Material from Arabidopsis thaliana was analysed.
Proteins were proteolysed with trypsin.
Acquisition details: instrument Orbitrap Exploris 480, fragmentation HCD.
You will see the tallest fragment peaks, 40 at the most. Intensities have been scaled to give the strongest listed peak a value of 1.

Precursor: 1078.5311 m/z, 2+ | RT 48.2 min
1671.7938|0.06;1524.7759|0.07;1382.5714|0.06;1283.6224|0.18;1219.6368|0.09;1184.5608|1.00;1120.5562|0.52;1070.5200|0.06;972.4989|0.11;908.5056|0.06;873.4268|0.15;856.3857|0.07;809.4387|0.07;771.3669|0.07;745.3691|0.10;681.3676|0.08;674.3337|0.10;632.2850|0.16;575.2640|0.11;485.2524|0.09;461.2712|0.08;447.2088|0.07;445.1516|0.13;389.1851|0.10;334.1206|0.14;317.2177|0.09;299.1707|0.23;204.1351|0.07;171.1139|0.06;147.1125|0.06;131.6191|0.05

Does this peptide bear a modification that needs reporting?
Yes, it bears oxidation on M5 and oxidation on M15.

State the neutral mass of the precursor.
2155.048 Da, found by subtracting 1.00728 from the m/z and multiplying the difference by 2.

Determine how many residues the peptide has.
20 amino acid residues.

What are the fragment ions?
147.11 y1; 171.11 b2; 204.14 y2; 299.17 b3; 317.22 y3; 334.12 int(WM(ox)); 389.19 int(M(ox)LQ); 447.21 int(WM(ox)L); 461.27 y5; 485.25 b4; 575.26 int(QWM(ox)L); 632.29 b5; 681.37 b6-CH4SO; 745.37 b6; 771.37 y7; 873.43 b7; 972.50 b8; 1120.56 y12-CH4SO; 1184.56 y12; 1219.64 y13-CH4SO; 1283.62 y13; 1524.78 y15; 1671.79 y16

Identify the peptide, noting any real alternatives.
VAQWM(ox)LQVPGATSYM(ox)GSIGK, 99%